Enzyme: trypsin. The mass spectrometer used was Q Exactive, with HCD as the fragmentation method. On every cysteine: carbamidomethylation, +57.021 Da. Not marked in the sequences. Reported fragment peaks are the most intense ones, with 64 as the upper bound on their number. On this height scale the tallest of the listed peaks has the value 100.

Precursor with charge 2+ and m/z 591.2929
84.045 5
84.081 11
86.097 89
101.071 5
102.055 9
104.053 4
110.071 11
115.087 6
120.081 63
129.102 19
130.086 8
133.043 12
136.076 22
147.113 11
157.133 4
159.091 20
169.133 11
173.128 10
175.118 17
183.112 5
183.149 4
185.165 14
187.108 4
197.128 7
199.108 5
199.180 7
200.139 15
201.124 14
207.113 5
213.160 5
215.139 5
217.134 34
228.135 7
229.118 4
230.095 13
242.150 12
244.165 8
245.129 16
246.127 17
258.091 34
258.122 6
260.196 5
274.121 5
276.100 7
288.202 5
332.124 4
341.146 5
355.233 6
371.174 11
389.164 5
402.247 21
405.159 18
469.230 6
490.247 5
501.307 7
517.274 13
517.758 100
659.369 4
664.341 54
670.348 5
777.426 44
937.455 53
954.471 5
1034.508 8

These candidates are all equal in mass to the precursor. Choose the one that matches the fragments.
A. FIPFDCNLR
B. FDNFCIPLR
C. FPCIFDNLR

Answer: C, FPCIFDNLR.

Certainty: 0.99
Fragment ions:
| m/z | ion |
|---|---|
| 175.118 | y1+ |
| 288.202 | y2+ |
| 402.247 | y3+ |
| 517.274 | y4+ |
| 664.341 | y5+ |
| 777.426 | y6+ |
| 937.455 | y7+ |
| 469.230 | y7++ |
| 1034.508 | y8+ |
| 517.758 | y8++ |
| 245.129 | b2+ |
| 405.159 | b3+ |
| 217.134 | a2+ |
| 200.139 | int NL-CO |
| 228.135 | int NL |
| 230.095 | int PC-CO |
| 246.127 | int CI-CO |
| 258.091 | int PC |
| 274.121 | int CI |
| 371.174 | int PCI |
| 86.097 | immonium L/I |
| 120.081 | immonium F |
| 133.043 | immonium C(cam) |